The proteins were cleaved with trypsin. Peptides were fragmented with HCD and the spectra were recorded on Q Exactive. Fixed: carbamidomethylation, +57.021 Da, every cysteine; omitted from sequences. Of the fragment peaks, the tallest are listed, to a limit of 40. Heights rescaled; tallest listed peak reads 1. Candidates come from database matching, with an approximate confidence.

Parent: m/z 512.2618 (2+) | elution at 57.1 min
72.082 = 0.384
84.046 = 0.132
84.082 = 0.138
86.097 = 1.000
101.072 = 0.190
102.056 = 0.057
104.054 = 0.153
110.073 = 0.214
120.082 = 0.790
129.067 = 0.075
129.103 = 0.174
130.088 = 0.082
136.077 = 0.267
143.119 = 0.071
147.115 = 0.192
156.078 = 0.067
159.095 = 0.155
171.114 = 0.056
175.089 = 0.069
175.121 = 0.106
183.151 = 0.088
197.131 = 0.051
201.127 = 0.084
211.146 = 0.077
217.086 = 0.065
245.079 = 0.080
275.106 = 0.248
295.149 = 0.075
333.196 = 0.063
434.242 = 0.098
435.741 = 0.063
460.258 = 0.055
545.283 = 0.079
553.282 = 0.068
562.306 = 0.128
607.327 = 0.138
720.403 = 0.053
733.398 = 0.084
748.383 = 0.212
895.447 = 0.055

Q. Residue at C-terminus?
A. Lysine (K)

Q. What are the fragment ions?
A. 147.115 y1, 333.196 y2, 434.242 y3, 562.306 y4, 748.383 y5, 895.447 y6, 129.067 b2, 129.103 y1-H2O, 130.088 y1-NH3, 545.283 y4-NH3, 101.072 a2, 84.046 immonium Q-NH3, 84.082 immonium K-NH3, 120.082 immonium F, 159.095 immonium W

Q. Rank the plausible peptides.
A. GAFWQTWK
Estimated confidence: secure, 99%

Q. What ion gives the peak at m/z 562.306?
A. It is y4 at m/z 562.306: the last 4 residues (QTWK), charge 1+.

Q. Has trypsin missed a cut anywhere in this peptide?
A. The peptide contains none.

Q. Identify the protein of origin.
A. Pre-mRNA-splicing factor SYF1 (XAB2, Q9HCS7), residues 701 to 708.

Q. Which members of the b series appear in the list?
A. b2.